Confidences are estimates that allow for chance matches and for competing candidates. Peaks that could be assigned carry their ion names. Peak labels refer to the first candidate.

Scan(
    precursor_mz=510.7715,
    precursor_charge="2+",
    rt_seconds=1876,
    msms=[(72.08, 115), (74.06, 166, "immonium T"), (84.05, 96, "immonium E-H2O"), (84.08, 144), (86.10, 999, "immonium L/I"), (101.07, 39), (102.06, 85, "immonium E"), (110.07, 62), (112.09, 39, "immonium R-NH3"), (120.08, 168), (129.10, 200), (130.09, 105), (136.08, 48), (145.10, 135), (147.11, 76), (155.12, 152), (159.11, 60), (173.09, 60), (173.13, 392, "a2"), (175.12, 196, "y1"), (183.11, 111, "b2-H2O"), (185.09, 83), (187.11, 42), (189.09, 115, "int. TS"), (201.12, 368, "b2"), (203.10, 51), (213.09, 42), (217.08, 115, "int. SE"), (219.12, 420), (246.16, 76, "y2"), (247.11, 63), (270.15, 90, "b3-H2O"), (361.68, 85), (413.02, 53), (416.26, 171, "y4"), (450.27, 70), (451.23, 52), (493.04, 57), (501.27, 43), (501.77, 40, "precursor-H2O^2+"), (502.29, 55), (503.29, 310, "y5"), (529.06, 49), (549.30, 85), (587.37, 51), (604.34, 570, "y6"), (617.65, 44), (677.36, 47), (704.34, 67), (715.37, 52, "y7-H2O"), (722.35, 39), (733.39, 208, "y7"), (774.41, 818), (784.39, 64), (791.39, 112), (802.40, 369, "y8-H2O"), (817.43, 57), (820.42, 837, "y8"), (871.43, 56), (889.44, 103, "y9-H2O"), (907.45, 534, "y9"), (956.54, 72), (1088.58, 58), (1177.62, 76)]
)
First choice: LSSETSGIAR
Conf.: secure
Backbone bonds with an ion: 8 of 9 | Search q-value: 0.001 | Protein match: Microtubule-associated protein 4 (MAP4, P27816) | Taxon: Homo sapiens | Precursor neutral mass: 1019.528 Da | Order taken from the database: G7-I8

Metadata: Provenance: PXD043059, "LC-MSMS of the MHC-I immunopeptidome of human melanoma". Species sampled: Homo sapiens. Conditions of this sample: extract: MHC class I immunoprecipitated peptides. Digestion: none; peptides measured without protease treatment. Acquisition was done on orbitrap.